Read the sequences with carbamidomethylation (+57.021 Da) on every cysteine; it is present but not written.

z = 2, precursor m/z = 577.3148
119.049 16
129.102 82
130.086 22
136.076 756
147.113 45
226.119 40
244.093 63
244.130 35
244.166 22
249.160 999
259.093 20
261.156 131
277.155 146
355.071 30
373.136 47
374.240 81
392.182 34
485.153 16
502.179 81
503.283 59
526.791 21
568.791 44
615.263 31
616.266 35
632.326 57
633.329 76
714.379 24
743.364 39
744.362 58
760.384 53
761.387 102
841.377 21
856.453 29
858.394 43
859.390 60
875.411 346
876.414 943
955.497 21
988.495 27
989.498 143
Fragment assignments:
  129.102 y(1)-H2O
  130.086 y(1)-NH3
  147.113 y(1)
  244.166 y(2)
  526.791 y(10)++
  568.791 parent-NH3++
  856.453 y(8)
  989.498 b(10)-H2O
ID: TPVNGAEQLPK
Conf.: high
Lower-ranked matches: n/a
Mods: none | Explained intensity: 8% | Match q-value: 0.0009 | Observed mass: 1152.615 Da | Residues whose order the peaks leave open: P2-V3, N4-L9
Likely co-fragmented peptide: YIDQEELNK, charge 2, m/z 576.28; its peaks: y(2) 261.156, b(2) 277.155, y(3) 374.240, b(3) 392.182, y(4) 503.283, y(5) 632.326, y(6) 760.384, y(7) 875.411, y(8) 988.495

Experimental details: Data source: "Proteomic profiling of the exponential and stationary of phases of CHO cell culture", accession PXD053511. The sample derives from Cricetulus griseus. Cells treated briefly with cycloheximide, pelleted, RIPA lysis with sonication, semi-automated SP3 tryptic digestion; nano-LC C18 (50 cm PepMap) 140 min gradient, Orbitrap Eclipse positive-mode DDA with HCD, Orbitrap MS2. Conditions of this sample: strain: CHO-K1GS (non-antibody producing); material: cell pellet; medium: CD FortiCHO with 4 mM L-glutamine; treatment: cycloheximide before harvest; dose: 100 µg/ml for 5 min; time: 96 h (exponential phase). Digestion protease: trypsin. How were the spectra acquired? On Orbitrap Eclipse, using HCD.